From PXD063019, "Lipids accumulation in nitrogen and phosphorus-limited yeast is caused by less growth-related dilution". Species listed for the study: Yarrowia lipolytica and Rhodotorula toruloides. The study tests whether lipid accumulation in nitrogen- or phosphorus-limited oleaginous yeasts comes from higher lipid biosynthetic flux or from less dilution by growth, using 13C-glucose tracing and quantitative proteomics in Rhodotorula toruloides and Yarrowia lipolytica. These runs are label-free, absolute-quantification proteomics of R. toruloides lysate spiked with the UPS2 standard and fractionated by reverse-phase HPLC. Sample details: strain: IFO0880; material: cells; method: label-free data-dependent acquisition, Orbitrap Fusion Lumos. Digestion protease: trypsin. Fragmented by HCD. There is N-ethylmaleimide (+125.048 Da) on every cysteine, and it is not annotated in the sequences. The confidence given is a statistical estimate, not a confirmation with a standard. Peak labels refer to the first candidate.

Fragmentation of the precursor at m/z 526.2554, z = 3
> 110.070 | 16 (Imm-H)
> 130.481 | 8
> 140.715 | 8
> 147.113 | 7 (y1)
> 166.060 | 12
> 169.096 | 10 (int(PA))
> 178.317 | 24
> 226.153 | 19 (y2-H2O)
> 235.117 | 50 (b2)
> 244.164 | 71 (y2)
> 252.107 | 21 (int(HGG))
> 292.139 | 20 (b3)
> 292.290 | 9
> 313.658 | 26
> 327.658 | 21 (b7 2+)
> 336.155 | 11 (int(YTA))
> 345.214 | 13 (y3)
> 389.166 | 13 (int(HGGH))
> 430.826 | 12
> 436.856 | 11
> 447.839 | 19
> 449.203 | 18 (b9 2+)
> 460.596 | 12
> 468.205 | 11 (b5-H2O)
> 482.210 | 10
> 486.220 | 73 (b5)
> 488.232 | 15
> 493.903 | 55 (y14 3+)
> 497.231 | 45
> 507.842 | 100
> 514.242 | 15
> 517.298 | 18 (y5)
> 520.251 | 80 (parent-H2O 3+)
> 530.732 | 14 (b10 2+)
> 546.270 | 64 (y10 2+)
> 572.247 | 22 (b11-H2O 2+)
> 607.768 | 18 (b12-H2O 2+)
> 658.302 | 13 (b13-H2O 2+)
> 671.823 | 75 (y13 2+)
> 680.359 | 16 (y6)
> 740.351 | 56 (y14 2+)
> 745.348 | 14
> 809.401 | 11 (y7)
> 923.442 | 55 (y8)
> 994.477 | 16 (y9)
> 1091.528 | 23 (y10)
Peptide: PHGGHPANEYTATPK
Certainty: 0.99
Modifications: none
Chemical formula: C69H101N21O22
Theoretical neutral mass: 1575.7430 Da
Error: +0.9 ppm
Neutral mass: 1575.744 Da
Residues whose order the peaks leave open: G4-H5, T11-A12